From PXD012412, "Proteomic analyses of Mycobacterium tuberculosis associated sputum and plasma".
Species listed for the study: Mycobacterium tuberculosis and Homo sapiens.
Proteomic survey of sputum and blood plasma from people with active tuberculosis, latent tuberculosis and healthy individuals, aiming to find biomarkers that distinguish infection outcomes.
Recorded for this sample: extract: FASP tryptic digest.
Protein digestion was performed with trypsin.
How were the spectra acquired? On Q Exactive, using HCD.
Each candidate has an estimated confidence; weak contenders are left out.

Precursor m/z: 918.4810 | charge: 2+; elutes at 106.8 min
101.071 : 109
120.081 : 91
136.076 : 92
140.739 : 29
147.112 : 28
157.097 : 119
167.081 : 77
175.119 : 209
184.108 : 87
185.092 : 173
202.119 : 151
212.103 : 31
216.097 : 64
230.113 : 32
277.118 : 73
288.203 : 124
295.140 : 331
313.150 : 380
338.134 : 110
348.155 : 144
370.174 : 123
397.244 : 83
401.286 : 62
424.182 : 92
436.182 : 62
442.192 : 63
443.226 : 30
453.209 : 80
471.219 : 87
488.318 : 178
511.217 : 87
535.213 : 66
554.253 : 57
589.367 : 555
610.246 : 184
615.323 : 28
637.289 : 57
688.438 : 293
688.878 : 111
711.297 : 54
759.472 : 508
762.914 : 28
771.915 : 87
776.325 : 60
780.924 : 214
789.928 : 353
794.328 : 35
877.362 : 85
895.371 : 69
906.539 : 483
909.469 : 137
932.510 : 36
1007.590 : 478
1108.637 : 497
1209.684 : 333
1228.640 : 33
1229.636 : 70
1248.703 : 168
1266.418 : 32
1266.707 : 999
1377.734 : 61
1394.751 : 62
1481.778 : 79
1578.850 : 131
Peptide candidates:
  QEPSQGTTTFAVTSILR (confidence 99%)
Mods: none; Chemical formula: C79H130N22O28; Calculated monoisotopic mass: 1834.9425 Da; Precursor error: +2.7 ppm; Explained intensity: 81%; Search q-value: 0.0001; Source protein: Immunoglobulin heavy constant alpha 1 (IGHA1, P01876); Taxon: Homo sapiens; Measured neutral mass: 1834.947 Da
Assignments:
101.071 : 109 "a1"
120.081 : 91 "F immonium"
136.076 : 92 "unknown"
140.739 : 29 "unknown"
147.112 : 28 "unknown"
157.097 : 119 "int. PS-CO"
167.081 : 77 "int. PS-H2O"
175.119 : 209 "y1"
184.108 : 87 "unknown"
185.092 : 173 "int. PS"
202.119 : 151 "unknown"
212.103 : 31 "unknown"
216.097 : 64 "int. SQ"
230.113 : 32 "a2"
277.118 : 73 "unknown"
288.203 : 124 "y2"
295.140 : 331 "int. PSQ-H2O"
313.150 : 380 "int. PSQ"
338.134 : 110 "b3-NH3"
348.155 : 144 "unknown"
370.174 : 123 "int. PSQG"
397.244 : 83 "unknown"
401.286 : 62 "y3"
424.182 : 92 "b4-H2O"
436.182 : 62 "unknown"
442.192 : 63 "b4"
443.226 : 30 "unknown"
453.209 : 80 "unknown"
471.219 : 87 "int. PSQGT"
488.318 : 178 "y4"
511.217 : 87 "unknown"
535.213 : 66 "unknown"
554.253 : 57 "unknown"
589.367 : 555 "y5"
610.246 : 184 "b6-NH3"
615.323 : 28 "unknown"
637.289 : 57 "unknown"
688.438 : 293 "y6"
688.878 : 111 "y13-H2O++"
711.297 : 54 "b7-NH3"
759.472 : 508 "y7"
762.914 : 28 "unknown"
771.915 : 87 "unknown"
776.325 : 60 "unknown"
780.924 : 214 "y15-H2O++"
789.928 : 353 "y15++"
794.328 : 35 "unknown"
877.362 : 85 "unknown"
895.371 : 69 "unknown"
906.539 : 483 "y8"
909.469 : 137 "precursor-H2O++"
932.510 : 36 "unknown"
1007.590 : 478 "y9"
1108.637 : 497 "y10"
1209.684 : 333 "y11"
1228.640 : 33 "unknown"
1229.636 : 70 "unknown"
1248.703 : 168 "y12-H2O"
1266.418 : 32 "unknown"
1266.707 : 999 "y12"
1377.734 : 61 "y13-NH3"
1394.751 : 62 "unknown"
1481.778 : 79 "unknown"
1578.850 : 131 "y15"